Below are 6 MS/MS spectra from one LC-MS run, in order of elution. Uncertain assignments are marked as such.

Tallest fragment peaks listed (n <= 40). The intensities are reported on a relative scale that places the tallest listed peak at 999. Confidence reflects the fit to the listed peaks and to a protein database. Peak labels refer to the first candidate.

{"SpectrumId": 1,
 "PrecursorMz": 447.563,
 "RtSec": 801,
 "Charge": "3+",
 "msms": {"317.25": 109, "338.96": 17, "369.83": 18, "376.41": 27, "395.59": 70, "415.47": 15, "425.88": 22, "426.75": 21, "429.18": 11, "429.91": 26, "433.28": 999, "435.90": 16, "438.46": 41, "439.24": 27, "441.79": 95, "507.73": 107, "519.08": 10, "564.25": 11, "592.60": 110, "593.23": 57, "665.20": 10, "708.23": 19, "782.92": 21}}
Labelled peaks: no assignments
Top candidate: no reliable match
Neutral mass: 1339.667 Da

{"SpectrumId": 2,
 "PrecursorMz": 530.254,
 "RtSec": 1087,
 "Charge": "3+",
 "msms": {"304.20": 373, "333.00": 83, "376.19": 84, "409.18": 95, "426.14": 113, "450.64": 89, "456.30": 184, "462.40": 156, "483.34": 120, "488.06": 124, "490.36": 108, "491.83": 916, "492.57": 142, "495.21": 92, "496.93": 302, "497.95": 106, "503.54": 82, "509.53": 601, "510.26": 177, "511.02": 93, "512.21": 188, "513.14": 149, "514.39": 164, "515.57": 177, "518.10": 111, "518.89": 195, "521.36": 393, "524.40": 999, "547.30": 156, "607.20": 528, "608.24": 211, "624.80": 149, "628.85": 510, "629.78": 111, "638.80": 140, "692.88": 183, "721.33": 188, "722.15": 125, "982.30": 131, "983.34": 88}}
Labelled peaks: no assignments
Top candidate: no peptide assigned
Neutral mass: 1587.740 Da

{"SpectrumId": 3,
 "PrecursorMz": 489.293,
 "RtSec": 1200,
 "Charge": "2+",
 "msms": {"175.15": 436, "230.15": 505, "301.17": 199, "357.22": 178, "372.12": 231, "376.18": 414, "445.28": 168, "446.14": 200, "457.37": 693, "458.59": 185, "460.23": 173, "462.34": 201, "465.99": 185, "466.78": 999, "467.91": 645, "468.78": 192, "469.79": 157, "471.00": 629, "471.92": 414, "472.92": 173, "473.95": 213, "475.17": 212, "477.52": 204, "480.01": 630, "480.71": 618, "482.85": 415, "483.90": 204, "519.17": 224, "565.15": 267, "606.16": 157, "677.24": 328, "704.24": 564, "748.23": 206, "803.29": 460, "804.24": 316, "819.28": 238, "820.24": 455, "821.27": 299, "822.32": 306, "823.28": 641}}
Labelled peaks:
175.15	y1
230.15	y4^2+
301.17	b1
372.12	b2
480.01	prec-H2O^2+
519.17	b3
606.16	y5
677.24	y6
704.24	b5
803.29	b6
Top candidate: [+229.1629]-AAFGQVR
Assignment confidence: likely
Neutral mass: 976.571 Da

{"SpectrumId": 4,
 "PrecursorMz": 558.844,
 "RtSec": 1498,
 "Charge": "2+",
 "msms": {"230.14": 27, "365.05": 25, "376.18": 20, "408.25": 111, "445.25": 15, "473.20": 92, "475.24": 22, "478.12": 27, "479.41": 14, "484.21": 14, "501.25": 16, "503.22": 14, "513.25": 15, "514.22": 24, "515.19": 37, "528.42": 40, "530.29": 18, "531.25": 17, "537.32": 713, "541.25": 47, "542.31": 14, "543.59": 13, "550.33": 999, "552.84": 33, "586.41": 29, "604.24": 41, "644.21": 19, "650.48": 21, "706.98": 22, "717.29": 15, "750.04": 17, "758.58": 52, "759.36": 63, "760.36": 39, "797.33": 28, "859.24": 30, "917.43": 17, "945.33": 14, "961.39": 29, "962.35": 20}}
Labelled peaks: no assignments
Top candidate: none found
Neutral mass: 1115.673 Da

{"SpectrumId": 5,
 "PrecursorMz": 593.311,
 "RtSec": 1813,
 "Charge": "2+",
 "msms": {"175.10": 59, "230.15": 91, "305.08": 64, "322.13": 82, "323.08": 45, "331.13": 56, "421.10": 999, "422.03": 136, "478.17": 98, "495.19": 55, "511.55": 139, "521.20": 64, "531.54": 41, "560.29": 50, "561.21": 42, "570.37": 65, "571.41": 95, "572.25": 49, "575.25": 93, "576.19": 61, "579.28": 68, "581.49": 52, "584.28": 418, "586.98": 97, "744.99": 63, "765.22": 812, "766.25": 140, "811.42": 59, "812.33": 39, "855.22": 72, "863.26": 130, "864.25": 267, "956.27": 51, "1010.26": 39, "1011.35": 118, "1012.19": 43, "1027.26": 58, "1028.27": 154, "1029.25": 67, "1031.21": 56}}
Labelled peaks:
175.10	y1
305.08	y2-NH3
322.13	y2
331.13	b1
421.10	y3
422.03	y3 isotope
478.17	b2
575.25	b3-H2O or y5-H2O
584.28	prec-H2O^2+
765.22	b5
766.25	b5 isotope
855.22	y7
864.25	b6
1011.35	b7
1012.19	b7 isotope
Top candidate: [+229.1629]-TFDGDVFR
Assignment confidence: likely
Neutral mass: 1184.607 Da

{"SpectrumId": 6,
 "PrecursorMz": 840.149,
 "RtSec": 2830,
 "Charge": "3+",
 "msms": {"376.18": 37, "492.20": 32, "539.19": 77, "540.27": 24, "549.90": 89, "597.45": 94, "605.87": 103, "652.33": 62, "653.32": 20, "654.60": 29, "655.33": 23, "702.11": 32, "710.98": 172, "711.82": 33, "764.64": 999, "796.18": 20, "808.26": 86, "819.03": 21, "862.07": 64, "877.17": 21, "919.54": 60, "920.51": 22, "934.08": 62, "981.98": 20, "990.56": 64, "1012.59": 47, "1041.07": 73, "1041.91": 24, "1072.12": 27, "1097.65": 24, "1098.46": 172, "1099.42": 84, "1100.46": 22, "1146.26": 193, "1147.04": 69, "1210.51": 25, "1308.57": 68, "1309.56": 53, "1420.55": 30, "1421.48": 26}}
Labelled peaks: no assignments
Top candidate: no confident match
Neutral mass: 2517.425 Da

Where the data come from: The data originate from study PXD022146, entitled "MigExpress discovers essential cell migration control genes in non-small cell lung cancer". The analysed material came from Homo sapiens. Experimental condition: material: cultured cells (cell lysate); medium: RPMI with 10% FBS. Proteins were digested with trypsin. Recorded with CID fragmentation (instrument: Orbitrap Fusion Lumos). The fragment scans are low resolution (about ±0.5 m/z).